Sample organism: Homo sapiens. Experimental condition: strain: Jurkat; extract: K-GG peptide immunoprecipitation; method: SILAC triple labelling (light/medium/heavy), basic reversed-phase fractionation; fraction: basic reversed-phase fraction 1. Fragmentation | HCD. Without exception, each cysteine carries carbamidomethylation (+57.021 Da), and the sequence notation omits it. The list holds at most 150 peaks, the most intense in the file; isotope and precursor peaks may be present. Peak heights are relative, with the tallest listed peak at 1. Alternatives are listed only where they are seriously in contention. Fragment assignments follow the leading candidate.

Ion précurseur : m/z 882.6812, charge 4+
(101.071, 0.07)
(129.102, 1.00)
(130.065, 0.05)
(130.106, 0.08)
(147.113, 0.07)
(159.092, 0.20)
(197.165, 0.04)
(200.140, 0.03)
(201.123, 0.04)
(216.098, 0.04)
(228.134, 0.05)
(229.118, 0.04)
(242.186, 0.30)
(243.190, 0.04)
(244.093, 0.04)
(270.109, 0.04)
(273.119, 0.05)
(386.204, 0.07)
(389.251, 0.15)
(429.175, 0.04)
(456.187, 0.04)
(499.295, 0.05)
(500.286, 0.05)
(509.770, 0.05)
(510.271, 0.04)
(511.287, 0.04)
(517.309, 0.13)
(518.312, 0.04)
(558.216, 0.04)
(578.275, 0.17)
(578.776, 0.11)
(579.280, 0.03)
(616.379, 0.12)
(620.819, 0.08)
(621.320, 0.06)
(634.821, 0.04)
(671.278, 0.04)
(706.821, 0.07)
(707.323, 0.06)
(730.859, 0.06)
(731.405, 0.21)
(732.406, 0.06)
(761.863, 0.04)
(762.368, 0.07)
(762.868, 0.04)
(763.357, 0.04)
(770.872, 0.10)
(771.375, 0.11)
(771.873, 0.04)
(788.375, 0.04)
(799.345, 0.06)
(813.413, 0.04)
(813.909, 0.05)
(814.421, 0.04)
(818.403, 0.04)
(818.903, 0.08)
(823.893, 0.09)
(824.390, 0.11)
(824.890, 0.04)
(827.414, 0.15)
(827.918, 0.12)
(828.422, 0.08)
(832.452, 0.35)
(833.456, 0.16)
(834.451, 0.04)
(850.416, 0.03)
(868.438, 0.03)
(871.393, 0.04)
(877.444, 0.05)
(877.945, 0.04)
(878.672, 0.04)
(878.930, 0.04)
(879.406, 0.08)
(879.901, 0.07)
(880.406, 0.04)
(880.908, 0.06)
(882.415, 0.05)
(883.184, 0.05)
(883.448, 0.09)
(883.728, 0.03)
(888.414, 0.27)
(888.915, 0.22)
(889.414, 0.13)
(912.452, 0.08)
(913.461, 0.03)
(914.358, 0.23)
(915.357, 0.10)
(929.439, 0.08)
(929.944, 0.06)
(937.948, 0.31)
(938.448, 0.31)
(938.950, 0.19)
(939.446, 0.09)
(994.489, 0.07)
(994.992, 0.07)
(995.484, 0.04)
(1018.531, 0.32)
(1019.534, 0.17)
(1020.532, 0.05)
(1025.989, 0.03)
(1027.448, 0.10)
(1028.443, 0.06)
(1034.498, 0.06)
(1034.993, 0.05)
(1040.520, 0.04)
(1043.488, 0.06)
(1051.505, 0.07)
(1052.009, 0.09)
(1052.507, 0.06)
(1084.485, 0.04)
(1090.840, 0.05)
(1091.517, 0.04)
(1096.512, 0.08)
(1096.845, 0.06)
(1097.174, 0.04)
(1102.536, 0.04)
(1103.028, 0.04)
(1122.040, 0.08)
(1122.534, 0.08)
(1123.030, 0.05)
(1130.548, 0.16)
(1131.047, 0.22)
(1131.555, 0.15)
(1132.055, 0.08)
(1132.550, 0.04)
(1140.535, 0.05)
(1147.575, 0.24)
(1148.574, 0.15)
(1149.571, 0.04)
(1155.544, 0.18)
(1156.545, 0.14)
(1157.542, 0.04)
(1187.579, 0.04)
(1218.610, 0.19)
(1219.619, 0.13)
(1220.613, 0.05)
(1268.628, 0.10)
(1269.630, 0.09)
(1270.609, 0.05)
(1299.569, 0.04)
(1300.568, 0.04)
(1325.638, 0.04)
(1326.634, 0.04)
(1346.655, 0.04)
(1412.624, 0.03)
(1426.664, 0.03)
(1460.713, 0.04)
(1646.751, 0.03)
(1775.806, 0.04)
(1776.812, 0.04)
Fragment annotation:
* 101.07 = immonium Q
* 159.09 = immonium W
* 242.19 = b2
* 243.19 = b2 isotope
* 270.11 = int(PGD)
* 273.12 = int(GTN)
* 456.19 = int(PGDW)
* 509.77 = y8^2
* 510.27 = y8^2 isotope
* 511.29 = b5
* 578.28 = b10^2
* 578.78 = b10^2 isotope
* 579.28 = b10^2 2nd isotope
* 634.82 = b11^2
* 671.28 = int(PGDWSQ)
* 730.86 = y12^2
* 761.86 = b14-H2O^2
* 762.37 = b14-NH3^2
* 762.87 = b14-NH3^2 isotope
* 770.87 = b14^2
* 771.38 = b14^2 isotope
* 771.87 = b14^2 2nd isotope
* 788.38 = y13^2
* 818.40 = b15-H2O^2
* 818.90 = b15-NH3^2
* 823.89 = y14^2
* 824.39 = y14^2 isotope
* 824.89 = y14^2 2nd isotope
* 827.41 = b15^2
* 827.92 = b15^2 isotope
* 828.42 = b15^2 2nd isotope
* 868.44 = b16-NH3^2
* 879.41 = y15-H2O^2
* 879.90 = y15-H2O^2 isotope
* 880.41 = y15-H2O^2 2nd isotope
* 880.91 = y15-H2O^2 3rd isotope
* 888.41 = y15^2
* 888.92 = y15^2 isotope
* 889.41 = y15^2 2nd isotope
* 912.45 = b8
* 913.46 = b8 isotope
* 929.44 = y16-NH3^2
* 929.94 = y16-NH3^2 isotope
* 937.95 = y16^2
* 938.45 = y16^2 isotope
* 938.95 = y16^2 2nd isotope
* 939.45 = y16^2 3rd isotope
* 994.49 = y17^2
* 994.99 = y17^2 isotope
* 1018.53 = y8
* 1019.53 = y8 isotope
* 1020.53 = y8 2nd isotope
* 1025.99 = b19-NH3^2
* 1034.50 = b19^2
* 1034.99 = b19^2 isotope
* 1040.52 = b9
* 1051.51 = y18^2
* 1052.01 = y18^2 isotope
* 1052.51 = y18^2 2nd isotope
* 1091.52 = b20^2
* 1122.04 = y20-NH3^2
* 1122.53 = y20-NH3^2 isotope
* 1123.03 = y20-NH3^2 2nd isotope
* 1130.55 = y20^2
* 1131.05 = y20^2 isotope
* 1131.56 = y20^2 2nd isotope
* 1132.06 = y20^2 3rd isotope
* 1147.58 = y9
* 1148.57 = y9 isotope
* 1149.57 = y9 2nd isotope
* 1155.54 = b10
* 1156.55 = b10 isotope
* 1157.54 = b10 2nd isotope
* 1218.61 = y10
* 1219.62 = y10 isotope
* 1220.61 = y10 2nd isotope
* 1268.63 = b11
* 1269.63 = b11 isotope
* 1325.64 = b12
* 1326.63 = b12 isotope
* 1426.66 = b13
* 1460.71 = y12
* 1775.81 = y15
* 1776.81 = y15 isotope
Candidate sequences:
1) LKPGDWSQQDIGTNLVEADNQAEWTDVQ(deam)KKI [good, 85%]
2) something else [speculative, 15%]
Monoisotopic mass: 3526.7216 Da
Precursor mass error: -7.3 ppm
Measured neutral mass: 3526.696 Da